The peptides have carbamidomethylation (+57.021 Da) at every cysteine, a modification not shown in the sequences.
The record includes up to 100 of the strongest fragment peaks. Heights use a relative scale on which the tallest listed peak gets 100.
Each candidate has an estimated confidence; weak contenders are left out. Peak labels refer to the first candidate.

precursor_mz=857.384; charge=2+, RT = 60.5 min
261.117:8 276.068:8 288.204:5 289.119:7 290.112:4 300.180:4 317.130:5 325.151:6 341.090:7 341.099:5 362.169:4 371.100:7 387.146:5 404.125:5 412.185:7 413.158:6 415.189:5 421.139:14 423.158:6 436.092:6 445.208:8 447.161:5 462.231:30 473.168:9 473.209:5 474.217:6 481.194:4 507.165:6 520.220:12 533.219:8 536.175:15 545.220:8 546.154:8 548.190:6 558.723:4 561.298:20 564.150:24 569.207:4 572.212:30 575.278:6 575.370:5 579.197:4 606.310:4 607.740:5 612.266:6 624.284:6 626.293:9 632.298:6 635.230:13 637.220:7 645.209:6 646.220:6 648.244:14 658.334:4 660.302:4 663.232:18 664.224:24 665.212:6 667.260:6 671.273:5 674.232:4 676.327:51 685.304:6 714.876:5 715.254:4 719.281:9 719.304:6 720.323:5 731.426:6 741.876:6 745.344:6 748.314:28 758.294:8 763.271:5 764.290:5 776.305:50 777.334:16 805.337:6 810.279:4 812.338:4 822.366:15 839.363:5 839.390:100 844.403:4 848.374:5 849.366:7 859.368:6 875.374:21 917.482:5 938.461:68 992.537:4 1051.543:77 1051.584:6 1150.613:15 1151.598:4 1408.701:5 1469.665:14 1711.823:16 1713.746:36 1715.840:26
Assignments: 462.23 is y4 | 561.30 is y5 | 676.33 is y6 | 839.39 is y7 | 938.46 is y8 | 1051.54 is y9 | 1150.61 is y10 | 404.13 is b4 | 564.15 is b5 | 776.31 is b7 | 875.37 is b8 | 445.21 is y4-NH3 | 822.37 is y7-NH3 | 645.21 is b6-H2O | 758.29 is b7-H2O | 748.31 is a7 | 848.37 is parent-H2O(2+) | 533.22 is CCVL internal
Peptide: GADCCVLVYDVNNSK (very strong, 99%)
Elemental formula: C70H112N20O26S2
Calculated mass: 1712.7498 Da
Intensity explained: 46%
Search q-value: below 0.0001
Source protein: Ypt/Rab-type GTPase ypt7 (ypt7, O94655)
Species: Schizosaccharomyces pombe
Precursor neutral mass: 1712.753 Da
Residues the ladder does not order: G1-C4, N12-K15

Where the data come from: Origin (species): Schizosaccharomyces pombe 927. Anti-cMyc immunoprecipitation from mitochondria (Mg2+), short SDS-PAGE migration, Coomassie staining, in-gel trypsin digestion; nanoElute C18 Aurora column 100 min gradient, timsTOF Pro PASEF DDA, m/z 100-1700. Conditions of this sample: material: mitochondria; extract: anti-cMyc immunoprecipitate. Peptides were produced with trypsin as the protease. Spectra from timsTOF Pro.